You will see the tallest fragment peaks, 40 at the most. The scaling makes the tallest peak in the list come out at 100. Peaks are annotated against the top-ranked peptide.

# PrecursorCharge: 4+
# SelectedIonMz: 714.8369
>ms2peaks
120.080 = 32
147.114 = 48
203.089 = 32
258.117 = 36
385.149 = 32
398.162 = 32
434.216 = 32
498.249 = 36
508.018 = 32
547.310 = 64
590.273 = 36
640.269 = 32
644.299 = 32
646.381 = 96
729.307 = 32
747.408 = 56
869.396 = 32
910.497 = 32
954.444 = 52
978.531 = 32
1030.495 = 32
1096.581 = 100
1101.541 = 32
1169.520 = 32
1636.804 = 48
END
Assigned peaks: {"147.114": "y1 +K", "547.310": "y5", "646.381": "y6 +V", "910.497": "y8 +YT", "1096.581": "y10 +GE", "954.444": "b10", "1101.541": "b11 +F", "644.299": "b12^2+ +W", "869.396": "y16-H2O^2+", "120.080": "imm(F)"}
Hits: {"AAGEKPEN[+0.9840]GVFWESAGEGEYTVADITK": "75%"}
Neutral mass: 2855.318 Da

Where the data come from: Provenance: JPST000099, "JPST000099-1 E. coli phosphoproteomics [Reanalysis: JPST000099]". The sample analysed here came from Escherichia coli. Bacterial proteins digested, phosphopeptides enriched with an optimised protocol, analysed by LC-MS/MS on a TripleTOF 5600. The sample: extract: phosphopeptide enrichment. Digestion of the proteins employed trypsin. Instrument used: TripleTOF 5600.